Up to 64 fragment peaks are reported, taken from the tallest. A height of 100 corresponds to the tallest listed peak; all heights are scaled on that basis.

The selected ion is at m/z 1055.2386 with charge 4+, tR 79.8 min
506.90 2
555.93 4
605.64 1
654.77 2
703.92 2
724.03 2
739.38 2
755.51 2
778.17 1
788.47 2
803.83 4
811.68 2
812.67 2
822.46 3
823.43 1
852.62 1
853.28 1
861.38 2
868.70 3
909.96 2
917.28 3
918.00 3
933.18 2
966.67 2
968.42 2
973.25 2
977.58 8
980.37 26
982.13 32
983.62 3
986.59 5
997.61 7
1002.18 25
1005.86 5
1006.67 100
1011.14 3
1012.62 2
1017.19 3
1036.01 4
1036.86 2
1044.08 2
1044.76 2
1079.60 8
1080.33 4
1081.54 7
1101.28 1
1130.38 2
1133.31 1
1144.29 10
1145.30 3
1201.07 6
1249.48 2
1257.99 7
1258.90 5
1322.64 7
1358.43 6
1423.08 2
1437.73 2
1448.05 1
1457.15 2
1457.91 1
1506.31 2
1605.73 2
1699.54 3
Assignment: [TMT6plex]-K[TMT6plex]S[Phospho]AS[Phospho]S[Phospho]ESEAENLEAQPQSTVRPEEIPPIPENR, low / [TMT6plex]-K[TMT6plex]S[Phospho]ASS[Phospho]ES[Phospho]EAENLEAQPQSTVRPEEIPPIPENR, very low / [TMT6plex]-K[TMT6plex]S[Phospho]AS[Phospho]SES[Phospho]EAENLEAQPQSTVRPEEIPPIPENR, very low / [TMT6plex]-K[TMT6plex]SAS[Phospho]S[Phospho]ES[Phospho]EAENLEAQPQSTVRPEEIPPIPENR, very low
The doubt is over which residue is modified.
Protein match: Peptidyl-prolyl cis-trans isomerase G (PPIG, Q13427) | Location: 253-284 | Precursor neutral mass: 4216.925 Da
Peak annotations under the best match:
- b13-98^2, 982.13
- y17^2, 980.37
- y20^2, 1144.29
- y19^2, 1079.60
- y22^2, 1257.99
- b15-98^2, 1081.54
- b10-98^2, 803.83
- y7, 822.46
- b8-98^2, 703.92
- b9^2, 788.47
- b12^2, 966.67
- y7+i, 823.43

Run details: The sample analysed here came from Homo sapiens. Recorded for this sample: strain: HEK293T; material: cells; extract: phosphopeptide enrichment (Fe-NTA); fraction: 4. The proteins had been digested by trypsin. Fragmentation by CID; spectra measured on Orbitrap Fusion Lumos. MS2 resolution: low (0.5 m/z tolerance).